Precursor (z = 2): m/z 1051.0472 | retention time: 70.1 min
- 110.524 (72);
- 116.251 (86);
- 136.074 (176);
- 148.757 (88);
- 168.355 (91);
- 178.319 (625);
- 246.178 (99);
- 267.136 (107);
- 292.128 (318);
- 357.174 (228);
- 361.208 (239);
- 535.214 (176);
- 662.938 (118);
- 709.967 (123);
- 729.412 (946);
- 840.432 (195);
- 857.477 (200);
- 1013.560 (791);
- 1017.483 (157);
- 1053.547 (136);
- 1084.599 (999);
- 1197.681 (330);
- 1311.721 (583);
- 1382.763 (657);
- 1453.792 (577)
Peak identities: 1084.60 (y11+), 729.41 (y7+), 1013.56 (y10+), 1382.76 (y14+), 1311.72 (y13+), 1453.79 (y15+), 1197.68 (y12+), 292.13 (b2+), 361.21 (y3+), 357.17 (NEL internal), 857.48 (y8+), 136.07 (imm(Y)), 535.21 (b4+), 246.18 (y2+)
Top hit: YQNELAANLAGVQPSAIDVK, 99%
Calculated mass: 2100.0851 Da | Explained intensity: 78% | Bond coverage: 12 of 19 | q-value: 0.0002 | Order not fixed by the main ion series: Y1-Q2, N3-E4, G11-V12, P14-I17, V19-K20

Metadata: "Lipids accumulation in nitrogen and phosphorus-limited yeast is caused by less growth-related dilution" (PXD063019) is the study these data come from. Species listed for the study: Yarrowia lipolytica and Rhodotorula toruloides. The sample: strain: IFO0880; material: cells; method: label-free data-dependent acquisition, Orbitrap Fusion Lumos. Proteolysis: trypsin. Spectra were acquired by HCD fragmentation.